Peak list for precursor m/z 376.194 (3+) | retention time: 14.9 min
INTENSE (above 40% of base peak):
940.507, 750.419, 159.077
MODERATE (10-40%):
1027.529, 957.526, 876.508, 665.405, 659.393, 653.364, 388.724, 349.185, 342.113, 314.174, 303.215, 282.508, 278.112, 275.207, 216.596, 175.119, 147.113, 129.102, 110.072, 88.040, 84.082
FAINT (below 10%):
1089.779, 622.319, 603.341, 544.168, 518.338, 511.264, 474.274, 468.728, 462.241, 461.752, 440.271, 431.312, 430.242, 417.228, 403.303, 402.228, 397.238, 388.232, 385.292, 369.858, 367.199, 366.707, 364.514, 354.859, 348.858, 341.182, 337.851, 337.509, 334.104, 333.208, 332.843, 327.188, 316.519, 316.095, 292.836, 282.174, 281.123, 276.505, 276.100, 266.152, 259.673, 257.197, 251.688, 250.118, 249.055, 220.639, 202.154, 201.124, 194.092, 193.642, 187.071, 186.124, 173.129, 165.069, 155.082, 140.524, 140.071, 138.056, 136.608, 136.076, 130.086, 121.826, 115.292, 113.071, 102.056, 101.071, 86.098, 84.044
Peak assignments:
y1 +R	175.119
y2 +K	303.215
y3 +K	431.312
y4 +S	518.338
y4²⁺	259.673
y5 +F	665.405
y5²⁺	333.208
y6²⁺ +Q	397.238
y7 +M(ox)	940.507
y7³⁺	314.174
y8³⁺ +A	337.851
b2 +DA	187.071
b3 +M(ox)	334.104
y6-H2O²⁺	388.232
y6-NH3²⁺	388.724
y7-CH4SO	876.508
y7-H2O²⁺	461.752
y7-NH3²⁺	462.241
b3-H2O	316.095
a1	88.040
a2	159.077
precursor-CH4SO³⁺	354.859
immonium Q-NH3	84.044
immonium K-NH3	84.082
immonium Q	101.071
Possible identities:
1. DAM(ox)QFSKKR - very high, 99%
Monoisotopic mass: 1125.5601 Da | Explained intensity: 38% | Organism: Homo sapiens

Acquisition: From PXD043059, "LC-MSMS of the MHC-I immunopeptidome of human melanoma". This one is from Homo sapiens. Recorded for this sample: extract: MHC class I immunoprecipitated peptides. Enzyme: none (no digestion step). Which instrument? orbitrap.